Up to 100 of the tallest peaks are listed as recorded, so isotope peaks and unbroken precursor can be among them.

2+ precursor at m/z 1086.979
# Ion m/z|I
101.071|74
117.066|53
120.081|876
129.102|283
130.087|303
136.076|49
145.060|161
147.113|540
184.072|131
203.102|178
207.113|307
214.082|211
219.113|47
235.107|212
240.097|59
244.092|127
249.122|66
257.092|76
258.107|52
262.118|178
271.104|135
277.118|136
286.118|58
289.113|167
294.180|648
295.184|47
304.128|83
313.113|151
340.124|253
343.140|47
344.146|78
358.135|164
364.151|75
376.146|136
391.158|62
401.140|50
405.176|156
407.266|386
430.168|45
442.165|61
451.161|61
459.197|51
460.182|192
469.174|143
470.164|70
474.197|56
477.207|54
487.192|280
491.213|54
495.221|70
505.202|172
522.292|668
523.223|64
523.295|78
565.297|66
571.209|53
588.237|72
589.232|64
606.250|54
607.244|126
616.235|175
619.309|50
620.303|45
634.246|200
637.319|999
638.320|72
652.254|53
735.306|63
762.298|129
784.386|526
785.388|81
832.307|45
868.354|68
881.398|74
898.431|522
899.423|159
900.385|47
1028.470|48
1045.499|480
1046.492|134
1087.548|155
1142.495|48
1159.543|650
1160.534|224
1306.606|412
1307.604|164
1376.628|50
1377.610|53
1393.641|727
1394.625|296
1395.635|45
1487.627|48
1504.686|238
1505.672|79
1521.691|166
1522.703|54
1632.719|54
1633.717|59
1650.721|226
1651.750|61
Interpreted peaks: 147.113 is y1, 294.180 is y2, 407.266 is y3, 522.292 is y4, 637.319 is y5, 784.386 is y6, 898.431 is y7, 1045.499 is y8, 1159.543 is y9, 1306.606 is y10, 1393.641 is y11, 1521.691 is y12, 145.060 is b2, 289.113 is b4, 376.146 is b5, 652.254 is b7, 129.102 is y1-H2O, 130.087 is y1-NH3, 619.309 is y5-H2O, 881.398 is y7-NH3, 1028.470 is y8-NH3, 1376.628 is y11-NH3, 1504.686 is y12-NH3, 1632.719 is y13-H2O, 1633.717 is y13-NH3, 184.072 is b3-H2O, 271.104 is b4-H2O, 358.135 is b5-H2O, 505.202 is b6-H2O, 634.246 is b7-H2O, 762.298 is b8-H2O, 117.066 is a2, 207.113 is internal-SF-CO, 235.107 is internal-SF, 240.097 is internal-EQ-H2O, 249.122 is internal-FE-CO, 258.107 is internal-EQ, 262.118 is internal-FN, 277.118 is internal-FE, 344.146 is internal-DDL, 364.151 is internal-SFE, 405.176 is internal-FEQ, 477.207 is internal-QSFN, 491.213 is internal-FDDL, 101.071 is imm. Q, 120.081 is imm. F, 295.184 is y2 isotope, 523.295 is y4 isotope, 638.320 is y5 isotope, 785.388 is y6 isotope, 1307.604 is y10 isotope, 1522.703 is y12 isotope
Putative peptide: GSGSSFEQSFNFNFDDLFK
Estimated probability: 99%
Modifications: none | Theoretical neutral mass: 2171.9436 Da | Explained intensity: 71% | Cleavages seen: 15 of 18 | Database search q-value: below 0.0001 | Protein: DnaJ homolog subfamily B member 9 (DNAJB9, Q9UBS3) | Location: 102-120 | Organism: Homo sapiens | Stretches of unproven order: G1-S2, G3-S4, F6-E7

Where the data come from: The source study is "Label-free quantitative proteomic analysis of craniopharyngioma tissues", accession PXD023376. Organism of origin: Homo sapiens. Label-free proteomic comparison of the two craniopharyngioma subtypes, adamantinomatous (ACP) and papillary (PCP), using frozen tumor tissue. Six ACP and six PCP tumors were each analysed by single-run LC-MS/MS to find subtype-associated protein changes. Experimental condition: material: tumor tissue; clinical group: adamantinomatous craniopharyngioma. Peptides were produced with trypsin as the protease. Spectra were recorded on Q Exactive Plus using HCD fragmentation.